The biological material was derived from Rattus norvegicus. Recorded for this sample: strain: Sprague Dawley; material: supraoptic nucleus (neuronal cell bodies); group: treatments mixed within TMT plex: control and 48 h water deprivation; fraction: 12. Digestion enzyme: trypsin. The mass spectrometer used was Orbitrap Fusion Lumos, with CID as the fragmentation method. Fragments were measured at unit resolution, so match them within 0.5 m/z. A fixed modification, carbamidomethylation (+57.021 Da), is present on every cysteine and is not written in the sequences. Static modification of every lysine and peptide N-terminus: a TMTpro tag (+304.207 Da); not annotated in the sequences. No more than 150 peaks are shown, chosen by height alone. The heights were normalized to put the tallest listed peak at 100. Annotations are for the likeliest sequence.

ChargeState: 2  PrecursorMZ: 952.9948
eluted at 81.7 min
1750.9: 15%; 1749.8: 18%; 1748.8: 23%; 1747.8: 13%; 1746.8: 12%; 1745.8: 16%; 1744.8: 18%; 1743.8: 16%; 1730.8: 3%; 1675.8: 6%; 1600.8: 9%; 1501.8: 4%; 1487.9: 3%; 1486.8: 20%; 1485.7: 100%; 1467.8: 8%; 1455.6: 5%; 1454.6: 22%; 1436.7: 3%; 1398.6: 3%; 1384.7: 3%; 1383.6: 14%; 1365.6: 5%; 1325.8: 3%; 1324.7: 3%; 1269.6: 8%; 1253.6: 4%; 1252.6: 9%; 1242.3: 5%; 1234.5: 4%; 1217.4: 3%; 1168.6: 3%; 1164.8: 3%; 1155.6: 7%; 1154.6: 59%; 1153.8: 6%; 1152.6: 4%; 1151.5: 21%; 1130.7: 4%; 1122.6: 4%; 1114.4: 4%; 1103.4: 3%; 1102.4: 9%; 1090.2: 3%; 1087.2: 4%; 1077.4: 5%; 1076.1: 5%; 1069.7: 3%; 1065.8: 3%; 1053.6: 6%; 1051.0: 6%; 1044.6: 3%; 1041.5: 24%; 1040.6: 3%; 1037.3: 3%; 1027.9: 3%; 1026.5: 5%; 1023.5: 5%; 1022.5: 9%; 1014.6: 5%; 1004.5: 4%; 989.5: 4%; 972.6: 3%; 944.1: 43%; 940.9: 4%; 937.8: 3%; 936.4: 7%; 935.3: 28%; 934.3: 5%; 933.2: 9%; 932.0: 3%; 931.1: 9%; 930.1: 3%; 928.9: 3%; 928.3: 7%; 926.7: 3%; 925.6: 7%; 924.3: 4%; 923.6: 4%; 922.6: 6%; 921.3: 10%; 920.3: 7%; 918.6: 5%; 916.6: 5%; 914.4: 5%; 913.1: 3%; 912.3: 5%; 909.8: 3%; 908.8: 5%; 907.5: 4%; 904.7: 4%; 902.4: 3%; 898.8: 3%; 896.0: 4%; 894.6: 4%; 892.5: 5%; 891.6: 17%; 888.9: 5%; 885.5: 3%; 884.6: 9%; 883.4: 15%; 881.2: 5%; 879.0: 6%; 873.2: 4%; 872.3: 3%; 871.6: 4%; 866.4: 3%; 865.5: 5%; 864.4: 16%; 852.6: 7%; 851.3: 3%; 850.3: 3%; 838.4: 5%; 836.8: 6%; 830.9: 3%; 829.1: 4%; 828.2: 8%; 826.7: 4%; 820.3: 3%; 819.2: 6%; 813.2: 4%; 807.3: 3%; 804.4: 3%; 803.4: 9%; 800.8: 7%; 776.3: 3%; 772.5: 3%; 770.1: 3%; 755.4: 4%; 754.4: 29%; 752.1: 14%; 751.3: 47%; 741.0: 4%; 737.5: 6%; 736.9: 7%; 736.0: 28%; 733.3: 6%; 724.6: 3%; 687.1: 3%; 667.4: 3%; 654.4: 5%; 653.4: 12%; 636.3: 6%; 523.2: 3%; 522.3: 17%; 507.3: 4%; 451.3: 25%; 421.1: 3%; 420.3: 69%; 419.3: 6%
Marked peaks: [(420.3, "b1"), (421.1, "b1 isotope"), (451.3, "y1"), (507.3, "b2"), (522.3, "y2"), (523.2, "y2 isotope"), (636.3, "b3"), (653.4, "y3"), (654.4, "y3 isotope"), (733.3, "b4-H2O"), (751.3, "b4"), (752.1, "b4 isotope"), (754.4, "y4"), (755.4, "y4 isotope"), (864.4, "b5"), (883.4, "y5"), (884.6, "y5 isotope"), (944.1, "prec-H2O 2+"), (1004.5, "b7-H2O"), (1022.5, "b7"), (1041.5, "y7"), (1151.5, "b8"), (1152.6, "b8 isotope"), (1154.6, "y8"), (1155.6, "y8 isotope"), (1234.5, "b9-H2O"), (1252.6, "b9"), (1253.6, "b9 isotope"), (1269.6, "y9"), (1365.6, "b10-H2O"), (1383.6, "b10"), (1384.7, "b10 isotope"), (1398.6, "y10"), (1436.7, "b11-H2O"), (1454.6, "b11"), (1455.6, "b11 isotope"), (1467.8, "y11-H2O"), (1485.7, "y11"), (1486.8, "y11 isotope")]
Top candidate: N(deam)SEDLSAETMAK [98%]
Molecular formula: C67[13C]14H135N15[15N]4O30S; Error: +3.0 ppm; Bonds covered: 10 of 11; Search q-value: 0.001; From protein: Protein phosphatase methylesterase 1 (Ppme1, Q4FZT2); Position in protein: 122-133; Taxon: Rattus norvegicus; Order not fixed by the main ion series: S6-A7